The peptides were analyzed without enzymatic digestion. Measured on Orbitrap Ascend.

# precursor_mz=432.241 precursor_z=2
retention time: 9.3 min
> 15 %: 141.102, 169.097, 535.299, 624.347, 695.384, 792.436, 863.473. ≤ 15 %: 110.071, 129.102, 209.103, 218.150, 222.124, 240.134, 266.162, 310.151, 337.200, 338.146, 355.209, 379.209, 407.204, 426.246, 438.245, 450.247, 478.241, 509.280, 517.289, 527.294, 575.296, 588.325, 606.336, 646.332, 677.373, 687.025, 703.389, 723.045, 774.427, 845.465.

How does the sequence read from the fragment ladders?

The precursor has m/z 432.241 and charge 2+, which gives a neutral mass of 862.467 Da.

y ladder, starting at 19.018 for water plus a proton, read from the C-terminus:
y2 218.150: +199.132 = a mass that would fit A + K
y3 355.209: +137.059 = H
y4 426.246: +71.037 = A
y5 527.294: +101.048 = T
y6 624.347: +97.053 = P
y7 695.384: +71.037 = A
y8 792.436: +97.052 = P
What remains between the final y ion and the whole peptide (MH+)? 71.04 = A

The b-ion series, read from the N-terminus, with a start of 1.007 (one proton):
b2 169.097: +168.090 = a mass that would fit A + P
b3 240.134: +71.037 = A
b? 646.332: +406.198 = a gap, not read here
b? 774.427: +128.095 = K
What remains between the final b ion and the whole peptide (MH+, less water)? 71.04 = A

The matched peptide reads APAPTAHKA and has a calculated mass of 862.466 Da.

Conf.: confident, 99%
Assigned peaks: {"y6": 624.347, "y8": 792.436, "y7": 695.384, "a2": 141.102, "PTAHK internal": 535.299, "b2": 169.097, "parent": 863.473, "y6-H2O": 606.336, "b3": 240.134, "PTAH internal": 407.204, "y3": 355.209, "y2": 218.150, "y5": 527.294, "HK internal": 266.162, "y4": 426.246, "b8": 774.427, "y7-H2O": 677.373, "TAHK internal": 438.245, "PAPTAH internal": 575.296, "immonium H": 110.071, "b7": 646.332, "AH internal": 209.103, "y3-H2O": 337.200, "TAH internal": 310.151, "b3-H2O": 222.124}